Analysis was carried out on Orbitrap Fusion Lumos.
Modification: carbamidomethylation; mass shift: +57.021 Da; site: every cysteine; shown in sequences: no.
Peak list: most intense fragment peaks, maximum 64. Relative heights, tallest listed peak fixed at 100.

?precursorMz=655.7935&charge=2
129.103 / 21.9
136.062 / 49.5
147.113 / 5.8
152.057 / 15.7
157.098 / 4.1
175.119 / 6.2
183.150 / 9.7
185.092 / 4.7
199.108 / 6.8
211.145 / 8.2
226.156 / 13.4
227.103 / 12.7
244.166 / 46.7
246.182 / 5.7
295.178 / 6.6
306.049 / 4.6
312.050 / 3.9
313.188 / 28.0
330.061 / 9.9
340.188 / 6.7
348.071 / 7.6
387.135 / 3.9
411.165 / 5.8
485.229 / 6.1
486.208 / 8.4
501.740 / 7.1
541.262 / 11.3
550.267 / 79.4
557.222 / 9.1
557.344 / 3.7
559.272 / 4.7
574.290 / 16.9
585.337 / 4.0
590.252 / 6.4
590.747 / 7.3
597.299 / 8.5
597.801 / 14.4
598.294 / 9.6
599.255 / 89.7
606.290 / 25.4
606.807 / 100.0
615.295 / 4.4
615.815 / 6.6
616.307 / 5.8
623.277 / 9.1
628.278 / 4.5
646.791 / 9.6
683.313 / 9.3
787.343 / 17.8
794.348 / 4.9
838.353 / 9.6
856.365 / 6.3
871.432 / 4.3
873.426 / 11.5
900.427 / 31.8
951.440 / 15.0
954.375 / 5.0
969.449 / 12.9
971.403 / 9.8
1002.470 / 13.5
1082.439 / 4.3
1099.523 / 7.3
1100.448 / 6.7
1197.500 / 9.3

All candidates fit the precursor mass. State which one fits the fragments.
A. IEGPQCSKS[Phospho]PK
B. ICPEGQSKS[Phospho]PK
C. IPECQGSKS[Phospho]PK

Best fit: C
Totals of matched b and y ions: 6 for A, 7 for B and 13 for C.

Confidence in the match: near certain, 99%
Fragment assignments:
606.807  precursor-H3PO4++
599.255  y10++
550.267  y10-H3PO4++
244.166  y2
900.427  b8
313.188  y3-H3PO4
129.103  y1-H2O
1002.470  y9-H3PO4
226.156  y2-H2O
969.449  b9-H3PO4
227.103  int PE
873.426  y8-H3PO4
971.403  y8
183.150  a2
646.791  precursor-H2O++
683.313  y6
1197.500  y10
486.208  y8++
211.145  b2
590.747  y10-NH3++
1099.523  y10-H3PO4
501.740  y9-H3PO4++
199.108  int PE-CO
340.188  b3
1100.448  y9
590.252  y10-H2O++
485.229  b9-H3PO4++
147.113  y1
411.165  y3
954.375  y8-NH3
794.348  y7-NH3
628.278  b5
1082.439  y9-H2O
585.337  y6-H3PO4
387.135  int PEC